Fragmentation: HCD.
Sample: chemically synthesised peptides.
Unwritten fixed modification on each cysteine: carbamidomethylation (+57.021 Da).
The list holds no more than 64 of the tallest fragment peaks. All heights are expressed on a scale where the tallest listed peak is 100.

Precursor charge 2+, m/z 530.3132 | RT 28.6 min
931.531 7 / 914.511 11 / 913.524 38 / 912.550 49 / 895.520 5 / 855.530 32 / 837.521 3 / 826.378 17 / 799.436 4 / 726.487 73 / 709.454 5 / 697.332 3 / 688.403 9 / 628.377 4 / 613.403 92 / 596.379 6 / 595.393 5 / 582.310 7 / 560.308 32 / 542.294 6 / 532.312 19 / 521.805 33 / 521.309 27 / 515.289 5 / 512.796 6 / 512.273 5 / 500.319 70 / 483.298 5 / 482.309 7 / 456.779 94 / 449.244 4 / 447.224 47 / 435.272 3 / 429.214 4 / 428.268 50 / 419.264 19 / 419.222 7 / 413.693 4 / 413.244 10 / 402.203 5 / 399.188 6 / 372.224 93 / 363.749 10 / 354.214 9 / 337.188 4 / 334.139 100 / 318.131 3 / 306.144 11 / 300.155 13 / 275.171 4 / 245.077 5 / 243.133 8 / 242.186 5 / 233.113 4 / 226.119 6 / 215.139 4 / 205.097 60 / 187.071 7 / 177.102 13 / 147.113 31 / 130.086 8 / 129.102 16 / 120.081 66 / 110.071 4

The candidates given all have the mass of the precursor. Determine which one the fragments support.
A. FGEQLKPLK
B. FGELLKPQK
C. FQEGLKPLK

Option B.

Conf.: confident
Fragment matches: 147.11 y1 | 275.17 y2 | 372.22 y3 | 500.32 y4 | 613.40 y5 | 726.49 y6 | 363.75 y6^2 | 855.53 y7 | 428.27 y7^2 | 912.55 y8 | 456.78 y8^2 | 205.10 b2 | 334.14 b3 | 447.22 b4 | 560.31 b5 | 688.40 b6 | 129.10 y1-H2O | 130.09 y1-NH3 | 354.21 y3-H2O | 482.31 y4-H2O | 483.30 y4-NH3 | 596.38 y5-NH3 | 709.45 y6-NH3 | 837.52 y7-H2O | 419.26 y7-H2O^2 | 429.21 b4-H2O | 542.29 b5-H2O | 177.10 a2 | 306.14 a3 | 532.31 a5 | 521.31 precursor-H2O^2 | 521.81 precursor-NH3^2 | 187.07 GE internal | 215.14 EL-CO internal | 226.12 PQ internal | 242.19 LK internal | 243.13 EL internal | 300.16 GEL internal | 120.08 F immonium